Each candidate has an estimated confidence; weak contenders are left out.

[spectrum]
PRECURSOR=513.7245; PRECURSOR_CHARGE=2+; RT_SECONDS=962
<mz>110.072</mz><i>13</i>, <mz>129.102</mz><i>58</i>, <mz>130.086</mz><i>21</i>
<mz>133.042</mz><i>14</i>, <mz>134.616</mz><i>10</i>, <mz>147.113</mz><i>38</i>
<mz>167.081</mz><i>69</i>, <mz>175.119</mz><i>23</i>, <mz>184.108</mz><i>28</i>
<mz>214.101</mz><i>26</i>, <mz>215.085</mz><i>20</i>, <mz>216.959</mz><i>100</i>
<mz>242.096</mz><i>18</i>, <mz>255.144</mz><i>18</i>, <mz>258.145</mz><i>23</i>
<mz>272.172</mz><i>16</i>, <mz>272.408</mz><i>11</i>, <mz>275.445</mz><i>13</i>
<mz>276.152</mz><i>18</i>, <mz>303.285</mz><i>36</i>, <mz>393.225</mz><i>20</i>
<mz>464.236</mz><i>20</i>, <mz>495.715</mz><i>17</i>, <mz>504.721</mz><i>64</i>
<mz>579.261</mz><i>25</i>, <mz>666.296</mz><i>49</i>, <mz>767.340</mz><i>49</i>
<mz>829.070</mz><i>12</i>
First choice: QMTSDSTEK, 99%
Modifications: none
Calculated mass: 1025.4335 Da
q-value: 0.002
Residues whose order the peaks leave open: Q1-M2, S6-T7
Fragment assignments: y(1)-18 = 129.102 | y(1)-17 = 130.086 | y(1) = 147.113 | b(2)-18 = 242.096 | y(2)-18 = 258.145 | y(2) = 276.152 | y(4) = 464.236 | precursor-18^2 = 504.721 | y(5) = 579.261 | y(6) = 666.296 | y(7) = 767.340

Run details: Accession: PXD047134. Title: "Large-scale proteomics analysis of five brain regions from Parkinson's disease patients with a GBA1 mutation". Taxonomy: Homo sapiens. The sample: material: brain tissue; clinical group: control. Digested with trypsin. MS instrument: Q Exactive HF | fragmentation: HCD.